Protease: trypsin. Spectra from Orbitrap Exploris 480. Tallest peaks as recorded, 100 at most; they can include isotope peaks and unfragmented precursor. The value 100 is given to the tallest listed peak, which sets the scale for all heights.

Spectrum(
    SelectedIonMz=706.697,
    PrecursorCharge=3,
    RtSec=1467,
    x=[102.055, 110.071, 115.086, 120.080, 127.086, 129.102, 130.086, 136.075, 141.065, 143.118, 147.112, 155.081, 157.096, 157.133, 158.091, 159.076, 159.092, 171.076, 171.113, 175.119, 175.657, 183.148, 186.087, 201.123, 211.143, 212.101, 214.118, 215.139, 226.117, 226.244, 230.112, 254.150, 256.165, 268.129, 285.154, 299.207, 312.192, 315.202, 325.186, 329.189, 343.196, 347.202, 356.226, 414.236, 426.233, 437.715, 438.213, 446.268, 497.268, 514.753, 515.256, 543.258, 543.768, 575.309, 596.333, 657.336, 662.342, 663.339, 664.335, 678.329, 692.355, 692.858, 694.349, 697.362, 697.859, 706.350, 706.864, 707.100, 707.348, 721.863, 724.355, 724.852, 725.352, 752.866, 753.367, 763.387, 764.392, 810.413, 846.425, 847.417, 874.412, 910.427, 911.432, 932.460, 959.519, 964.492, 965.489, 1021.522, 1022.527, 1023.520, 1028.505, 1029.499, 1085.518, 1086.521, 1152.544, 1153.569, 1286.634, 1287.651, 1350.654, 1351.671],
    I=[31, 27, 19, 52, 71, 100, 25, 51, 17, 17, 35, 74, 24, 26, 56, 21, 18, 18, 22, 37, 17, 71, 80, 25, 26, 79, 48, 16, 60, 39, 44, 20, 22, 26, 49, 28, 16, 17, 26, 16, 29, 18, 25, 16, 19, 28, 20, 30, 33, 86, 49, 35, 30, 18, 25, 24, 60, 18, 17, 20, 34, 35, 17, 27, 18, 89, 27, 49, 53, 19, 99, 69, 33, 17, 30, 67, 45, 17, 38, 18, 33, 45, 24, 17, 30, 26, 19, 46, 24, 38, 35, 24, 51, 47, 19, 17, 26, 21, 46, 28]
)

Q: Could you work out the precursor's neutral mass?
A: 2117.069 Da, i.e. (m/z − 1.00728) × 3.

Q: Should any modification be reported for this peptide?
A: Yes, report oxidation on M14.

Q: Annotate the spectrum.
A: immonium E (102.055), b2-H2O (141.065), y1-NH3 (158.091), b2 (159.076), y1 (175.119), b3-H2O (212.101), b3 (230.112), int VGP (254.150), int ALA (256.165), a4 (315.202), b4-H2O (325.186), y3-H2O (329.189), b4 (343.196), y3 (347.202), b5 (414.236), y4 (446.268), b6-H2O (497.268), y5 (575.309), b7-H2O (596.333), y6 (662.342), y13-CH4SO++ (692.355), y13-CH4SO++ M+1 (692.858), y13++ (724.355), y13++ M+1 (724.852), y13++ M+2 (725.352), y14++ (752.866), y14++ M+1 (753.367), y7 (763.387), y7 M+1 (764.392), y8-CH4SO (846.425), y8 (910.427), y8 M+1 (911.432), y9 (1023.520), y10 (1152.544), y12 (1350.654)

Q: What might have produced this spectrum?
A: ASALATVGPPTELM[Oxidation]TSEVTAR
P(correct): 99%

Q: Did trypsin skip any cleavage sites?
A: None were missed.

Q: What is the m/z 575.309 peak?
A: m/z 575.309 = y5; the last 5 residues (EVTAR), charge 1+.

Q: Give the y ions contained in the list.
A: y1, y3, y4, y5, y6, y7, y8, y9, y10, y12, y13 and y14.